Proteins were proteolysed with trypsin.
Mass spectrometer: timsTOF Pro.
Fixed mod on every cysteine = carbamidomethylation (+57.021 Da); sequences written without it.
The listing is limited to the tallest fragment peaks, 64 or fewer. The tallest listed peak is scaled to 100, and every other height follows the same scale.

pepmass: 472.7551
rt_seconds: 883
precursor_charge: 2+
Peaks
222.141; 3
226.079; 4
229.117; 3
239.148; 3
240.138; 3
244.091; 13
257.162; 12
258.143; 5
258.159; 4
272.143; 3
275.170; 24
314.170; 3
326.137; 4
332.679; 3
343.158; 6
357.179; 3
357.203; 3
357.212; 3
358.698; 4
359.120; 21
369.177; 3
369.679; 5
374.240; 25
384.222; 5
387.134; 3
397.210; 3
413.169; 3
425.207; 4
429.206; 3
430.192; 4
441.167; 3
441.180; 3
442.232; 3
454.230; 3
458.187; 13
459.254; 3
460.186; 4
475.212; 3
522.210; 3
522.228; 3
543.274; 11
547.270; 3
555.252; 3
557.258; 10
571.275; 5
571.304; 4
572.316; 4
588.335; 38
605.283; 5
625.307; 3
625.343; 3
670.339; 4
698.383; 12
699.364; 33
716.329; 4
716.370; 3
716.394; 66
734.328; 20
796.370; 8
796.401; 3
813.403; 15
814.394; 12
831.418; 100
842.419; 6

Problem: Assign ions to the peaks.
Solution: 275.170 y_2, 374.240 y_3, 588.335 y_5, 716.394 y_6, 358.698 y_6^2, 831.418 y_7, 229.117 b_2, 357.179 b_3, 571.275 b_5, 670.339 b_6, 257.162 y_2-H2O, 258.143 y_2-NH3, 357.212 y_3-NH3, 571.304 y_5-NH3, 698.383 y_6-H2O, 699.364 y_6-NH3, 813.403 y_7-H2O, 814.394 y_7-NH3, 543.274 a_5, 244.091 int DQ, 314.170 int DVV, 343.158 int QDV, 359.120 int DQD, 442.232 int QDVV, 458.187 int DQDV

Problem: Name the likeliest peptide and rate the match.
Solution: LDQDVVQK
Assignment confidence: 0.99
Other candidates: nothing close

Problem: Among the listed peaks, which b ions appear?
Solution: b2, b3, b5 and b6.

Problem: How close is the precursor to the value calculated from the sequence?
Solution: The calculated m/z is 472.7560, so the error is -1.9 ppm.